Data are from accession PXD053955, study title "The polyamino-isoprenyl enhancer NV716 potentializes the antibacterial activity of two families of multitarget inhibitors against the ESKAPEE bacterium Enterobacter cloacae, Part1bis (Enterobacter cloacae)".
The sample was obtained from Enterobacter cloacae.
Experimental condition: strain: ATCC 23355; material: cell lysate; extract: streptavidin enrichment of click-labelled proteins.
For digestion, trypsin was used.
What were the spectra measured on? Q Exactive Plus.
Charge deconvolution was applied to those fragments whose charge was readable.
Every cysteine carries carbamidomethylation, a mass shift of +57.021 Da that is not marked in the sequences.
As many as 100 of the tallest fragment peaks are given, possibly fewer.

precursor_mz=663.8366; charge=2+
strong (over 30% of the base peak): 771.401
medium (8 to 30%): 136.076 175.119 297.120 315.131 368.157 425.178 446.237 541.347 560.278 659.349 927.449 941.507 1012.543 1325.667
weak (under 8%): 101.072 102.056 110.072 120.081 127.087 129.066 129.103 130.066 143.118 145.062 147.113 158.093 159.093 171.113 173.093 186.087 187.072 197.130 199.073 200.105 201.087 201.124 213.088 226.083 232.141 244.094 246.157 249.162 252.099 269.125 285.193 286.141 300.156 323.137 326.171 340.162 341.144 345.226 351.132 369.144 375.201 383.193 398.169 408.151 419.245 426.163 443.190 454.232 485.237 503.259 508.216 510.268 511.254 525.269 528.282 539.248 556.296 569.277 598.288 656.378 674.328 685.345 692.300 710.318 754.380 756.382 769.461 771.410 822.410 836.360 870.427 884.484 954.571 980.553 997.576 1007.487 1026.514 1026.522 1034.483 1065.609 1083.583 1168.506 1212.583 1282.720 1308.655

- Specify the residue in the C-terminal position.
  Arginine (R)

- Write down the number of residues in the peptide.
  13 residues in total.

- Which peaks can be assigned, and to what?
  175.119 -> y1 +R, 375.201 -> y3 +AE, 446.237 -> y4 +A, 771.401 -> y7 +PLD, 884.484 -> y8 +I, 941.507 -> y9 +G, 1012.543 -> y10 +A, 1083.583 -> y11 +A, 244.094 -> b2 +EN, 315.131 -> b3 +A, 443.190 -> b5 +AG, 158.093 -> y1-NH3, 754.380 -> y7-NH3, 226.083 -> b2-H2O, 297.120 -> b3-H2O, 368.157 -> b4-H2O, 369.144 -> b4-NH3, 425.178 -> b5-H2O, 426.163 -> b5-NH3, 539.248 -> b6-NH3, 102.056 -> a1, 101.072 -> int AG-CO, 129.066 -> int AG, 143.118 -> int GI-CO, 171.113 -> int GI, 173.093 -> int AE-CO, 186.087 -> int NA, 187.072 -> int DA, 200.105 -> int AAG, 201.087 -> int AE, 300.156 -> int LDA, 326.171 -> int PLD

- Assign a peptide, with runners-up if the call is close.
  ENAAGIPLDAAER
Estimated confidence: confident, 99%

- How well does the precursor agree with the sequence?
  Error in ppm: +0.8 (calculated m/z 663.8360).